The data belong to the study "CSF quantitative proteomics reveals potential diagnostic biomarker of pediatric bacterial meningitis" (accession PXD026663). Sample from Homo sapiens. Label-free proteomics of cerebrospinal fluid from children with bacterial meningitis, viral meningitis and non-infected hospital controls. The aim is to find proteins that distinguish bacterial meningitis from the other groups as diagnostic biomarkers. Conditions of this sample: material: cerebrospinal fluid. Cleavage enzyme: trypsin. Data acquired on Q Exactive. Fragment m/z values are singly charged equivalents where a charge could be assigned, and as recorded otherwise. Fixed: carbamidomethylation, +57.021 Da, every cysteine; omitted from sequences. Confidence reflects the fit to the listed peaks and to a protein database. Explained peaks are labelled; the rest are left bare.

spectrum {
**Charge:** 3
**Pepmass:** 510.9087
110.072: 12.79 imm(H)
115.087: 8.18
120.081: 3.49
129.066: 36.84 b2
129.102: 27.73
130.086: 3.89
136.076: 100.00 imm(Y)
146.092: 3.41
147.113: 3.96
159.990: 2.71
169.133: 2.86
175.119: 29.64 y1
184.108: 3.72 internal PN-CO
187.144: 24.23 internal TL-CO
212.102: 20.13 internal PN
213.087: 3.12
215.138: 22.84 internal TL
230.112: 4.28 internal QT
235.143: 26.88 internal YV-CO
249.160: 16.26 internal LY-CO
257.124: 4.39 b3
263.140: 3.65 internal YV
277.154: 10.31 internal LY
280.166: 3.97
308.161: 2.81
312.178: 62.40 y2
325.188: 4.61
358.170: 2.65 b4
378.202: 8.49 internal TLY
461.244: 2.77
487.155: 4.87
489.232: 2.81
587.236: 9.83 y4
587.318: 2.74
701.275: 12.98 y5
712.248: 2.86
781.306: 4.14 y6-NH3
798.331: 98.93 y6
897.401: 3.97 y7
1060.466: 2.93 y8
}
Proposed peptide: GAQTLYVPNCDHR (high)
Modified residues: only the fixed ones
Molecular formula: C64H99N21O21S
Error: -0.2 ppm
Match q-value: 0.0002
Taxon: Homo sapiens
Neutral mass: 1529.704 Da
Residues whose order the peaks leave open: G1-A2, C10-D11